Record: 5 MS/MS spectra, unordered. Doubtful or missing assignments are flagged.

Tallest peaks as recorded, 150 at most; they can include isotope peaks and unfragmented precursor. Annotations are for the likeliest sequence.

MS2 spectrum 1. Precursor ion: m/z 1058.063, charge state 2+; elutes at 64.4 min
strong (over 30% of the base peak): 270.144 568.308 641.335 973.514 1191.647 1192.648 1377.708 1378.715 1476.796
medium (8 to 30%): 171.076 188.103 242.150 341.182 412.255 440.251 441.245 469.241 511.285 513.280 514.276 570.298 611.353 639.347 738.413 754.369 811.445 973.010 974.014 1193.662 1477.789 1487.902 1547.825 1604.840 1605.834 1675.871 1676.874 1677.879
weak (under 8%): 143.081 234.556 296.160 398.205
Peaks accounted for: 242.150 is int. GIA, 270.144 is int. P[Oxidation]GV, 341.182 is b4, 398.205 is int. P[Oxidation]GVAG, 412.255 is a5, 440.251 is b5, 511.285 is b6, 513.280 is y5, 568.308 is b7, 570.298 is y6, 641.335 is y7, 973.010 is y22++, 973.514 is y22++ M+1, 974.014 is y22++ M+2, 1547.825 is y17, 1604.840 is y18, 1605.834 is y18 M+1, 1675.871 is y19, 1676.874 is y19 M+1, 1677.879 is y19 M+2
Interpretation: GLP[Oxidation]GVAGSVGEPGPLGIAGPP[Oxidation]GAR (very low, 25%) or GLPGVAGSVGEP[Oxidation]GPLGIAGPP[Oxidation]GAR (very low, 10%)
Neutral mass: 2114.111 Da

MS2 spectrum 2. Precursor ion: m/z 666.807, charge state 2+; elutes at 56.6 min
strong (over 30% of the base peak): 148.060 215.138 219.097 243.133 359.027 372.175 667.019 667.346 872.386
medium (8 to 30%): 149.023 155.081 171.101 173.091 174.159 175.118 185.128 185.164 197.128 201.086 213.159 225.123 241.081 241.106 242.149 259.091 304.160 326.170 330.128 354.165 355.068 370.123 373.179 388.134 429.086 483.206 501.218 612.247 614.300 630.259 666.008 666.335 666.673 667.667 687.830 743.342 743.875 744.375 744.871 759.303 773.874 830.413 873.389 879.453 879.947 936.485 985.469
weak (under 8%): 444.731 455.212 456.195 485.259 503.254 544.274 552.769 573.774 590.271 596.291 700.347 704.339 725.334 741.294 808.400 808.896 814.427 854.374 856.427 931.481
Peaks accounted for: 148.060 is y1, 201.086 is y2-H2O, 215.138 is a2, 219.097 is y2, 225.123 is b2-H2O, 241.081 is int. EE-H2O, 243.133 is b2, 259.091 is int. EE, 330.128 is y3-H2O, 354.165 is b3-H2O, 370.123 is int. EEE-H2O, 372.175 is b3, 373.179 is b3 M+1, 388.134 is int. EEE, 485.259 is b4, 501.218 is int. EELE, 596.291 is b5-H2O, 614.300 is b5, 725.334 is b6-H2O, 743.342 is b6, 854.374 is b7-H2O, 872.386 is b7, 873.389 is b7 M+1, 985.469 is b8
Interpretation: IEELEEEIEAE (low, 50%) or IEELEEELEAE (low, 50%)
Neutral mass: 1331.599 Da

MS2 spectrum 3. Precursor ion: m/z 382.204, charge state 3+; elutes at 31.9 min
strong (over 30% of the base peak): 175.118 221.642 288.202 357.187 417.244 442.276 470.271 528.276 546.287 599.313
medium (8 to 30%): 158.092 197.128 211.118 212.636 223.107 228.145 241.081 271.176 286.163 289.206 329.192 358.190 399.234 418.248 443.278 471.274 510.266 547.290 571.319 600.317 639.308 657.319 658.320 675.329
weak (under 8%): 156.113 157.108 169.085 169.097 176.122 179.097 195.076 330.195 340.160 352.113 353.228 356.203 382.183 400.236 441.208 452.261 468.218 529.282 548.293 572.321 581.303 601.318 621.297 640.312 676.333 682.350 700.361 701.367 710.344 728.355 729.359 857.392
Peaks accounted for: 157.108 is y1-H2O, 158.092 is y1-NH3, 175.118 is y1, 176.122 is y1 M+1, 179.097 is b3++, 211.118 is b2-NH3, 228.145 is b2, 271.176 is y2-NH3, 288.202 is y2, 289.206 is y2 M+1, 329.192 is a3, 330.195 is a3 M+1, 340.160 is b3-NH3, 357.187 is b3, 358.190 is b3 M+1, 399.234 is y3-H2O, 400.236 is y3-H2O M+1, 417.244 is y3, 418.248 is y3 M+1, 442.276 is a4, 443.278 is a4 M+1, 452.261 is b4-H2O, 470.271 is b4, 471.274 is b4 M+1, 528.276 is y4-H2O, 529.282 is y4-H2O M+1, 546.287 is y4, 547.290 is y4 M+1, 548.293 is y4 M+2, 571.319 is a5, 572.321 is a5 M+1, 581.303 is b5-H2O, 599.313 is b5, 600.317 is b5 M+1, 601.318 is b5 M+2, 657.319 is y5-H2O, 658.320 is y5-H2O M+1, 675.329 is y5, 676.333 is y5 M+1, 700.361 is a6, 701.367 is a6 M+1, 710.344 is b6-H2O, 728.355 is b6, 729.359 is b6 M+1, 857.392 is b7
Interpretation: ARQ[Deamidated]LEEELR (high, 99%)
Molecular formula: C47H81N15O18
Neutral mass: 1143.590 Da

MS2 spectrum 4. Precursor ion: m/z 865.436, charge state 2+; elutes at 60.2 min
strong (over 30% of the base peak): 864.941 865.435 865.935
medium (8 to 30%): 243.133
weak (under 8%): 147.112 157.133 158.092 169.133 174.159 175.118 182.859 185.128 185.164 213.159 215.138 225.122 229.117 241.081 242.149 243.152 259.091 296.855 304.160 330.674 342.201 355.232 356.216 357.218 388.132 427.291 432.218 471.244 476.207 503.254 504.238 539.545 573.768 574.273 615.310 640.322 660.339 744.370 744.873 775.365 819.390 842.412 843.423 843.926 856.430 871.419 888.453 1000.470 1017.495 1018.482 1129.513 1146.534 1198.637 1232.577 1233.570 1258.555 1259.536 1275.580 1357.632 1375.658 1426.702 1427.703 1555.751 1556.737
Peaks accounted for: 158.092 is y1-NH3, 175.118 is y1, 185.164 is int. LV-CO, 213.159 is int. LV, 215.138 is a2, 225.122 is b2-H2O, 229.117 is int. VE, 241.081 is int. EE-H2O, 243.133 is b2, 259.091 is int. EE, 304.160 is y2, 342.201 is int. Q[Deamidated]LV, 356.216 is b3, 357.218 is b3 M+1, 388.132 is int. EEE, 471.244 is int. Q[Deamidated]LVE, 504.238 is y4, 573.768 is y9++, 574.273 is y9++ M+1, 640.322 is b11-H2O++, 660.339 is y5, 744.370 is y12++, 744.873 is y12++ M+1, 775.365 is y6, 842.412 is b7, 856.430 is p-H2O++, 865.435 is p++, 865.935 is p++ M+1, 871.419 is y7-NH3, 888.453 is y7, 1000.470 is y8-NH3, 1017.495 is y8, 1129.513 is y9-NH3, 1146.534 is y9, 1258.555 is y10-NH3, 1275.580 is y10, 1426.702 is b12, 1427.703 is b12 M+1, 1555.751 is b13
Interpretation: IQ[Deamidated]LVEEELDRAQ[Deamidated]ER (high, 98%)
Molecular formula: C72H120N20O29
Neutral mass: 1728.857 Da

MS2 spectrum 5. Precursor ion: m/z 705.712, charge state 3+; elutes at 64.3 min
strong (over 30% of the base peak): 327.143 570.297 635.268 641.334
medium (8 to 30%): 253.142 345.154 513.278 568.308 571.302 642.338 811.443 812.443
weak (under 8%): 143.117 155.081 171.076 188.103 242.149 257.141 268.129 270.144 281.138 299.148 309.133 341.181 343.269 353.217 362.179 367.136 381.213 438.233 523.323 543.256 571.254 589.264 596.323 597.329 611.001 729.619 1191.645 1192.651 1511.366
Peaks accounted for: 143.117 is a2, 242.149 is int. GIA, 257.141 is y5++, 268.129 is int. P[Oxidation]GP, 381.213 is int. P[Oxidation]GPL, 438.233 is int. P[Oxidation]GPLG, 513.278 is y5, 570.297 is y6, 571.302 is y6 M+1, 596.323 is y13++, 641.334 is y7, 642.338 is y7 M+1, 811.443 is y9, 812.443 is y9 M+1, 1191.645 is y13, 1192.651 is y13 M+1
Interpretation: GLPGVAGSVGEP[Oxidation]GPLGIAGPP[Oxidation]GAR (very low, 20%) or GLP[Oxidation]GVAGSVGEPGPLGIAGPP[Oxidation]GAR (very low, 15%)
Neutral mass: 2114.114 Da

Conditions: Taxonomy: Ovis aries. Proteomic analysis of food residues scraped from the inside of early copper-alloy cauldrons from Maykop-period burials, to identify which foods were cooked or served in them. Each run is the residue from one cauldron sample; there are no experimental groups. Protease used: trypsin. Instrument used: Q Exactive.